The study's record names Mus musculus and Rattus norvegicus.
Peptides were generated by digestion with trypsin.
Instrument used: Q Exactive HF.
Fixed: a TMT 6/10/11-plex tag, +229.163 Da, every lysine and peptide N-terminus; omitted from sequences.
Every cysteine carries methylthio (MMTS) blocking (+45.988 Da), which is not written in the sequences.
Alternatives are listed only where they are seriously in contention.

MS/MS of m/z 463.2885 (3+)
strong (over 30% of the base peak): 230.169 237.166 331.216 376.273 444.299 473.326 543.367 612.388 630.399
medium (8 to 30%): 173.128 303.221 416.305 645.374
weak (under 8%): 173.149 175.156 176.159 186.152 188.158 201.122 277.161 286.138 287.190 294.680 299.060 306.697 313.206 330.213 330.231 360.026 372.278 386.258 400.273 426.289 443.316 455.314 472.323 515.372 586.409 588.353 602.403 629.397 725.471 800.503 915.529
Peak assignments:
y1: 376.273
y2: 473.326
y2^2: 237.166
y3: 588.353
y3^2: 294.680
y4: 645.374
b1: 331.216
b2: 444.299
b3: 543.367
b4: 630.399
b6: 800.503
b7: 915.529
y2-H2O: 455.314
b2-H2O: 426.289
b4-H2O: 612.388
b5-H2O: 725.471
a1: 303.221
a2: 416.305
a3: 515.372
a4: 602.403
internal-SI-CO: 173.128
internal-SI: 201.122
internal-IGD: 286.138
intact tag: 230.169
Sequence: TIVSIGDPK
ID confidence: confident, 99%
Next best: none in contention
Modifications: only the fixed ones | Formula: C57[13C]8H112N12[15N]2O18 | Calculated mass: 1386.8488 Da | Precursor neutral mass: 1386.844 Da | Order not fixed by the main ion series: none